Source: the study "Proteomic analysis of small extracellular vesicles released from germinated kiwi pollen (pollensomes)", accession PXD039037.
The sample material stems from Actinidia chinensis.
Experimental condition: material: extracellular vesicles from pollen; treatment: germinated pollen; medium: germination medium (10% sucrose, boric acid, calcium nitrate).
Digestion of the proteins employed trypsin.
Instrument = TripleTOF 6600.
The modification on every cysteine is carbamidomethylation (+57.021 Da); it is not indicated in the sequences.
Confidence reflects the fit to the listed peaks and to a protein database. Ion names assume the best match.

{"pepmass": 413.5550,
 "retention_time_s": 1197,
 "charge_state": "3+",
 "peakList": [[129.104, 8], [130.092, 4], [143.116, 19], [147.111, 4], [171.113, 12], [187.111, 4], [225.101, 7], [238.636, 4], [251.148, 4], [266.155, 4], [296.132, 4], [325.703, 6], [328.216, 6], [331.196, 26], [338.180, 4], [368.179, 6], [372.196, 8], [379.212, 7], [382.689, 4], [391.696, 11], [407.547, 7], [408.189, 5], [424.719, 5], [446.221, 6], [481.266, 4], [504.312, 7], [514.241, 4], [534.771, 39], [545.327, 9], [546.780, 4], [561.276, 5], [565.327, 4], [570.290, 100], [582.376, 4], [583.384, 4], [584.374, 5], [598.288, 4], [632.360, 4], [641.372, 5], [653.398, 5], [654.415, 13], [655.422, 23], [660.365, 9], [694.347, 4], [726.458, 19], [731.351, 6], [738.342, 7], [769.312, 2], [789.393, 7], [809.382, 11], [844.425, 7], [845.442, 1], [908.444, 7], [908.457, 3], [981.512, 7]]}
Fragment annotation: y(1) +K 147.111, y(3) +PS 331.196, y(4) +D 446.221, y(7) +GLD 731.351, y(8) +L 844.425, y(9) +H 981.512, y(10)^2 +S 534.771, y(11)^2 +A 570.290, b(2) +VA 171.113, b(9) 908.444, b(11)^2 +PS 546.780, y(11)-18^2 561.276, a(2) 143.116, parent-18^3 407.547, internal HL 251.148, internal ASH 296.132, internal SHL 338.180
What it could be: {"VASHLGLDDPSK": 0.90}
Mods: none
Formula: C53H87N15O19
Error: +10.4 ppm
Matched intensity: 52%
Bond coverage: 8 of 11
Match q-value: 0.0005
Protein match: ubiquitinyl hydrolase 1 (CEY00_Acc27549, A0A2R6PKT4)
Measured neutral mass: 1237.643 Da